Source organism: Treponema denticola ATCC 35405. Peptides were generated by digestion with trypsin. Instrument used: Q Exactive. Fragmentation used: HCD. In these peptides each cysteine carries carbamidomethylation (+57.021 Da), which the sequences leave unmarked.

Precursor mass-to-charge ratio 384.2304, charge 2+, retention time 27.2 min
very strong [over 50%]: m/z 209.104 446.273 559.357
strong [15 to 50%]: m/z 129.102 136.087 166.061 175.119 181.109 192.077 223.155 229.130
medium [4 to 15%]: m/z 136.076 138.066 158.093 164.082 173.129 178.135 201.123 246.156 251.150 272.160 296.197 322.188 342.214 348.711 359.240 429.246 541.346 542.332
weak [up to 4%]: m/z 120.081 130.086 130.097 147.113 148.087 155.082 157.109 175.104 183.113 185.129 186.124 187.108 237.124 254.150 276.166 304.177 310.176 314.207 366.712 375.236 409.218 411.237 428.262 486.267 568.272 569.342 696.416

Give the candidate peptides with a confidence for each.
AHISLAR, probability 99%

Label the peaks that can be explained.
157.109 y1-H2O
158.093 y1-NH3
173.129 internal IS-CO
175.119 y1
181.109 a2
183.113 internal IS-H2O
185.129 internal LA
201.123 internal IS
209.104 b2
223.155 internal HI-CO
229.130 y2-NH3
246.156 y2
251.150 internal HI
254.150 internal SLA-H2O
272.160 internal SLA
296.197 internal ISL-H2O
304.177 b3-H2O
314.207 internal ISL
322.188 b3
342.214 y3-NH3
348.711 y6(2+)
359.240 y3
409.218 b4
428.262 y4-H2O
429.246 y4-NH3
446.273 y4
541.346 y5-H2O
542.332 y5-NH3
559.357 y5
696.416 y6

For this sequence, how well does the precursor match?
Theoretical m/z = 384.2298, thus error = +1.7 ppm.

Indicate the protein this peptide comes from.
Peptidase, M24 family protein (TDE_1482, Q73MM6), residues 424 to 430.